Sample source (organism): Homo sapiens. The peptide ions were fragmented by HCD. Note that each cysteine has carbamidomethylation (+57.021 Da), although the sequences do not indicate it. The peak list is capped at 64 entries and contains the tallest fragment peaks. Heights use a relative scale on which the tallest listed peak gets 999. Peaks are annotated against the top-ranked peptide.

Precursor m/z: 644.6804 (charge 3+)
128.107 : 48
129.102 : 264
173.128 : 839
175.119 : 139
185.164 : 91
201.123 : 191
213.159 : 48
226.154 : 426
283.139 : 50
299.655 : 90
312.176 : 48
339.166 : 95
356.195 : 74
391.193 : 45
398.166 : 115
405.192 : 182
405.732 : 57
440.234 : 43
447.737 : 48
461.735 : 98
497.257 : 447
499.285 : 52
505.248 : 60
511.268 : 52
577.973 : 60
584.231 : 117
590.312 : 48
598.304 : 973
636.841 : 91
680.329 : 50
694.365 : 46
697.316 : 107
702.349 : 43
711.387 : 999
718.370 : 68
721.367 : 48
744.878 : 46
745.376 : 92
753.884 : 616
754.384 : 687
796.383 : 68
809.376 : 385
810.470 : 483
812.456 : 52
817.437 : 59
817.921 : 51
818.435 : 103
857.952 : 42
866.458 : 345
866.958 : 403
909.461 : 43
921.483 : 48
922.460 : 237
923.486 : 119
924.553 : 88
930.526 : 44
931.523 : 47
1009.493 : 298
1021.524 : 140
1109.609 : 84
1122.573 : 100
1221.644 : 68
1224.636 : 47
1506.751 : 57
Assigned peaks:
  175.119 y1
  312.176 y2
  440.234 y3
  497.257 y4
  598.304 y5
  299.655 y5^2
  711.387 y6
  356.195 y6^2
  405.732 y7^2
  1109.609 y10
  1224.636 y11
  1506.751 y14
  753.884 y14^2
  866.458 y16^2
  577.973 y16^3
  201.123 b2
  1009.493 b10
  505.248 b10^2
  1122.573 b11
  1221.644 b12
  694.365 y6-17
  744.878 y14-18^2
  745.376 y14-17^2
  857.952 y16-17^2
  173.128 a2
  185.164 internal-IV-28
  213.159 internal-IV
  226.154 internal-PK
  283.139 internal-PGQ
  398.166 internal-PGQD
  584.231 internal-PGQDGE
  754.384 y14^2 isotope
  866.958 y16^2 isotope
Top candidate: SIPKPGQDGEIVITGQHR (confident)
Modifications: none
Monoisotopic mass: 1931.0225 Da
Error: -1.6 ppm
Explained intensity: 70%
Bond coverage: 12 of 17
From protein: Activating signal cointegrator 1 complex subunit 1 (ASCC1, Q8N9N2)
Observed mass: 1931.019 Da
Order not shown by the fragments: S1-I2, P3-K4, P5-Q7, G9-E10